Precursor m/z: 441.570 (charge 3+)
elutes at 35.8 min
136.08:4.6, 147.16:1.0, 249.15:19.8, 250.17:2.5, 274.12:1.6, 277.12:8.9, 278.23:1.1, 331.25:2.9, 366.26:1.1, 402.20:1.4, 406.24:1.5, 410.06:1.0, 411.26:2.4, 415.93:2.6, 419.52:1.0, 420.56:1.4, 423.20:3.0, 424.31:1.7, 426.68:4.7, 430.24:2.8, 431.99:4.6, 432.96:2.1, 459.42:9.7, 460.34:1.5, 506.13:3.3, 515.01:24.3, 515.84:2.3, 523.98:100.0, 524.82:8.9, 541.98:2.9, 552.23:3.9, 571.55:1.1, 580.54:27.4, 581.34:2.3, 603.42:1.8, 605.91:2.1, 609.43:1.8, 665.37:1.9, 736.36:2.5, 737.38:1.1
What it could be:
* YLESVKNNIDK (firm)
Mods: none | Chemical formula: C58H95N15O20 | Neutral mass: 1321.688 Da | Order not shown by the fragments: V5-K11
Fragment assignments:
249.15: a2
277.12: b2
415.93: y7(2+)
459.42: y8(2+)
515.01: y9-18(2+)
523.98: y9(2+)
580.54: y10(2+)

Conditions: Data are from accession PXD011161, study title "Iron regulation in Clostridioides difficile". Species sampled: Clostridioides difficile 050-P50-2011. The sample: material: cells (cytoplasmic proteome); genotype: wild type; treatment: low iron; dose: 0.2 µM iron; time: exponential growth phase; medium: Clostridium difficile minimal medium (CDMM). Cleaved with trypsin. Setup: LTQ Orbitrap Elite, CID. Fragment tolerance: 0.5 m/z.